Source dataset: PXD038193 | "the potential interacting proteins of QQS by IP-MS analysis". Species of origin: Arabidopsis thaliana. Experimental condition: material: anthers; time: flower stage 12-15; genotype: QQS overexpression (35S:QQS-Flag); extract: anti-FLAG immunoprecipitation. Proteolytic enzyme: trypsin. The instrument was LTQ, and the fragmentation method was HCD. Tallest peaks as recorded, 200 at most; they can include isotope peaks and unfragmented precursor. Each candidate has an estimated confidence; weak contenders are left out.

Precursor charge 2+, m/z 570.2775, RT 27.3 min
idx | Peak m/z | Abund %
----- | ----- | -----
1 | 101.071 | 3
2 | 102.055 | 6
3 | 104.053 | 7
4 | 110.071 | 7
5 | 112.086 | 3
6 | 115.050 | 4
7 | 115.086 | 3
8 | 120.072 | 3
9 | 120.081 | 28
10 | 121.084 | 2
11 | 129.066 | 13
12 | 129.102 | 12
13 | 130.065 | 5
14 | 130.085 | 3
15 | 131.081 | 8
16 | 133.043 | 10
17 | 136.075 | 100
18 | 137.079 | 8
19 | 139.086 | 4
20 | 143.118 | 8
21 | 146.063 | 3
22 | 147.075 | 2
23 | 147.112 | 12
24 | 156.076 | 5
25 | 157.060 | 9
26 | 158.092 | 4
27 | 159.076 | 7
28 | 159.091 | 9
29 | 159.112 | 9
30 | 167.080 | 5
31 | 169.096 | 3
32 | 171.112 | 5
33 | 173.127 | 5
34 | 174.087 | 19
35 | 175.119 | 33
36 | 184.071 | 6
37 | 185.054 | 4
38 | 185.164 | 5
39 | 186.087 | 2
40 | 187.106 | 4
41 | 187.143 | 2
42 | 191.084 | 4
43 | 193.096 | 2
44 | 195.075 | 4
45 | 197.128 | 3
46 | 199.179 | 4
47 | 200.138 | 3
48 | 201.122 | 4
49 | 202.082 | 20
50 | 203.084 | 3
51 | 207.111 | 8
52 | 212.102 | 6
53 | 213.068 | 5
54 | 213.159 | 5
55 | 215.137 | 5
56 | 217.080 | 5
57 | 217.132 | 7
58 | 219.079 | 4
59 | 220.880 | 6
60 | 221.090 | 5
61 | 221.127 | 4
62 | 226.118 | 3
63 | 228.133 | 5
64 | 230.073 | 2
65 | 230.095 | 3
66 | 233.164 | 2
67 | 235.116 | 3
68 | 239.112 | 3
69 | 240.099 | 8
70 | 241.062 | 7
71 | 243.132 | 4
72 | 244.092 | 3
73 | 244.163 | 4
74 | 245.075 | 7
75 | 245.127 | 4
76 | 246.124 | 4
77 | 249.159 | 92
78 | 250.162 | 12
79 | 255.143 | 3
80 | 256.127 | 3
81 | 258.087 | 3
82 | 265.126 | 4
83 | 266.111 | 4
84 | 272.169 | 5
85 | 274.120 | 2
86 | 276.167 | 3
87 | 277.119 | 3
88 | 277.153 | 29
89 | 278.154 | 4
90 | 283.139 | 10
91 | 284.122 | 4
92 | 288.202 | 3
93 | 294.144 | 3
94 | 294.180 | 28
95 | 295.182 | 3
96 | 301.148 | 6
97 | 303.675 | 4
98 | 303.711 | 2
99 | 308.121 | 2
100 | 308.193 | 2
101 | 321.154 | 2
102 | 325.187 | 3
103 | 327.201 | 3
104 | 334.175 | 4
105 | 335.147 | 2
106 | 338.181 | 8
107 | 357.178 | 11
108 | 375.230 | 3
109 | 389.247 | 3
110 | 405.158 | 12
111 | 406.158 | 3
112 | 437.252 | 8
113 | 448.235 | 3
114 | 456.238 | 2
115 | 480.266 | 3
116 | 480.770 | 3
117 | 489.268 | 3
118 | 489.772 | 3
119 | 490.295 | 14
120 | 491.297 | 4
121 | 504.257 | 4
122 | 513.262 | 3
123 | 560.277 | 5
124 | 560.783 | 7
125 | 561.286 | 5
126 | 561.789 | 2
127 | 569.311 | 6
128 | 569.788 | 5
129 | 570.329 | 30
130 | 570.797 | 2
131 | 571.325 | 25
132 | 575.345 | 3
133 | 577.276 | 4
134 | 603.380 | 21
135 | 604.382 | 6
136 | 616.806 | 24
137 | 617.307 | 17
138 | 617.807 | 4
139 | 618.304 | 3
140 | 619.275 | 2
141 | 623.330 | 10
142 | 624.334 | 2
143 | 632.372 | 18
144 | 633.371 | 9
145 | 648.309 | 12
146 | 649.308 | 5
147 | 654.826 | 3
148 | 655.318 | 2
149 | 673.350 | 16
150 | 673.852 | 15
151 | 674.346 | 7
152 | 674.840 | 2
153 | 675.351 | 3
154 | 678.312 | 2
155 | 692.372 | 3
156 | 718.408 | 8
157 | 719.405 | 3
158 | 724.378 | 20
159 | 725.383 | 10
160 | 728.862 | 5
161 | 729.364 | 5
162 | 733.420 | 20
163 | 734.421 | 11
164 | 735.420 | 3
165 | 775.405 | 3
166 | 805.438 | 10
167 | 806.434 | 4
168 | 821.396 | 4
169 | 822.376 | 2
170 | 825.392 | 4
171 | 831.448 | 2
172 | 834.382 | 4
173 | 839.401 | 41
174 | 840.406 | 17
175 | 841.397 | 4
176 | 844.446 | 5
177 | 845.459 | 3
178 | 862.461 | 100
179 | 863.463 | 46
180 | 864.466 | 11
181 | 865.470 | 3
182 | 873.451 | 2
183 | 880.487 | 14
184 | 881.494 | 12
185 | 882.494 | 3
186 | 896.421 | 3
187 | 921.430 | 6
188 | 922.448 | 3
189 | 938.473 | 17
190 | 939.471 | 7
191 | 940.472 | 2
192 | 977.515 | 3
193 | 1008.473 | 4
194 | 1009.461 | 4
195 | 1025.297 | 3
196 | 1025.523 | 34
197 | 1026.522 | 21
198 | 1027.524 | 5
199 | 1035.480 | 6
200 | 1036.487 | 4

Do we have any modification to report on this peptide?
No.

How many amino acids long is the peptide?
Peptide length = 9 residues.

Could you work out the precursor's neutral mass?
Evaluating 2 × (m/z − 1.00728) gives 1138.540 Da.

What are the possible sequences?
NSVDTWVYR
Est. probability: 99%

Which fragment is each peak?
175.119  y1
338.181  y2
437.252  y3
623.330  y4
724.378  y5
839.401  y6
938.473  y7
1025.523  y8
513.262  y8^2
202.082  b2
301.148  b3
158.092  y1-17
321.154  y2-17
821.396  y6-18
822.376  y6-17
921.430  y7-17
1008.473  y8-17
504.257  y8-18^2
184.071  b2-18
185.054  b2-17
283.139  b3-18
284.122  b3-17
174.087  a2
112.086  imm. R-17
136.075  imm. Y
159.091  imm. W
137.079  imm. Y+i
203.084  b2+i
624.334  y4+i
725.383  y5+i
840.406  y6+i
939.471  y7+i
940.472  y7+2i
1026.522  y8+i
1027.524  y8+2i
Another precursor seems to contribute: IYGSDITTLR, charge 2, m/z 569.81; its peaks: b2 277.153, y2 288.202, b3 334.175, y3 389.247, y4 490.295, y5 603.380, y6 718.408, y7 805.438, y8 862.461